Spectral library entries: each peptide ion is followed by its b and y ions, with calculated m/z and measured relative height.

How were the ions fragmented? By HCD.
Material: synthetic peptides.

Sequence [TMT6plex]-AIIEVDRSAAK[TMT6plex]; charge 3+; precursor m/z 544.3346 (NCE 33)
301.207 16 (b1),
303.195 1 (y4^2),
376.276 17 (y1),
381.245 100 (y5^2),
414.291 11 (b2),
438.759 2 (y6^2),
447.313 24 (y2),
488.293 55 (y7^2),
513.811 27 (b7^2),
518.350 12 (y3),
527.375 9 (b3),
557.327 3 (b8^2),
592.845 2 (b9^2),
605.382 18 (y4),
609.356 7 (y9^2),
628.364 2 (b10^2),
656.418 18 (b4),
665.898 9 (y10^2),
755.486 4 (b5),
870.513 13 (b6)

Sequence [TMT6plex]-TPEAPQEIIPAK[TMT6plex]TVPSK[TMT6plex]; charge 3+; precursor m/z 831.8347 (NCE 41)
330.218 3 (y4^2),
331.218 77 (b1),
376.276 23 (y1),
463.308 7 (y2),
557.313 42 (b3),
559.371 11 (y6^2),
560.361 100 (y3),
594.889 2 (y7^2),
628.350 64 (b4),
643.416 41 (y8^2),
659.429 12 (y4),
699.958 7 (y9^2),
756.500 2 (y10^2),
760.477 9 (y5),
821.021 1 (y11^2),
853.462 7 (b6),
867.514 3 (b12^2),
918.038 1 (b13^2),
933.577 3 (y13^2),
967.572 1 (b14^2),
969.095 1 (y14^2),
982.504 22 (b7),
1095.588 10 (b8),
1117.734 3 (y6),
1188.772 2 (y7),
1208.672 6 (b9),
1285.824 18 (y8),
1398.908 2 (y9)

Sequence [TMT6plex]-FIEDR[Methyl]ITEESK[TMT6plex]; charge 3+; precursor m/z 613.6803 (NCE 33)
376.276 13 (y1),
377.239 16 (b1),
411.724 3 (y5^2),
452.758 21 (b5^2),
463.308 37 (y2),
490.323 11 (b2),
509.300 5 (b6^2),
553.324 86 (y7^2),
559.824 6 (b7^2),
592.350 45 (y3),
610.838 100 (y8^2),
619.365 44 (b3),
624.345 22 (b8^2),
675.359 11 (y9^2),
688.867 14 (b9^2),
721.393 16 (y4),
731.901 17 (y10^2),
732.383 14 (b10^2),
734.392 35 (b4),
822.441 22 (y5),
935.525 9 (y6)

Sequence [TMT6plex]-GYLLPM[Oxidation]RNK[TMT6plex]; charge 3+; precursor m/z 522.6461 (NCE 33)
376.276 33 (y1),
450.255 33 (b2),
490.319 50 (y2),
563.339 100 (b3),
676.423 100 (b4)

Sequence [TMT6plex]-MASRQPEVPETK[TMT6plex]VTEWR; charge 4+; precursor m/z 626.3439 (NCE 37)
175.119 52 (y1),
338.194 47 (b4^2),
361.198 100 (y2),
402.223 15 (b5^2),
432.248 10 (b2),
515.271 34 (b7^2),
519.280 10 (b3),
524.311 4 (y6^2),
564.805 18 (b8^2),
574.835 17 (y7^2),
591.289 9 (y4),
605.006 28 (b12^3),
613.332 4 (b9^2),
638.029 12 (b13^3),
639.356 4 (y8^2),
662.032 3 (y14^3),
671.712 21 (b14^3),
675.381 9 (b4),
677.853 12 (b10^2),
687.883 78 (y9^2),
690.357 13 (y5),
714.726 81 (b15^3),
737.417 34 (y10^2),
776.752 25 (b16^3),
801.938 7 (y11^2),
850.464 31 (y12^2),
992.544 8 (y14^2),
1029.535 6 (b7),
1128.603 7 (b8),
1374.758 6 (y9)

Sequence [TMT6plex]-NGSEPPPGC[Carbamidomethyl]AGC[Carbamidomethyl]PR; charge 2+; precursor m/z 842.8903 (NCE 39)
175.119 8 (y1),
272.172 12 (y2),
344.213 20 (b1),
401.235 13 (b2),
437.687 6 (y8^2),
486.213 12 (y9^2),
488.267 31 (b3),
489.224 4 (y4),
534.739 8 (y10^2),
560.261 4 (y5),
617.309 90 (b4),
714.362 20 (b5),
720.292 2 (y6),
777.313 5 (y7),
811.415 3 (b6),
874.366 18 (y8),
965.489 3 (b8),
971.419 25 (y9),
1068.471 100 (y10),
1125.520 2 (b9),
1197.514 3 (y11),
1341.567 5 (y13)

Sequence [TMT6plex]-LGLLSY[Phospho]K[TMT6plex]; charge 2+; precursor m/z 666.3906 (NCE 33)
343.254 100 (b1),
376.276 43 (y1),
400.276 45 (b2),
410.214 4 (y4^2),
513.360 78 (b3),
619.305 20 (y2),
706.337 78 (y3),
713.476 12 (b5),
819.422 70 (y4),
932.506 16 (y5),
956.506 4 (b6),
989.527 72 (y6)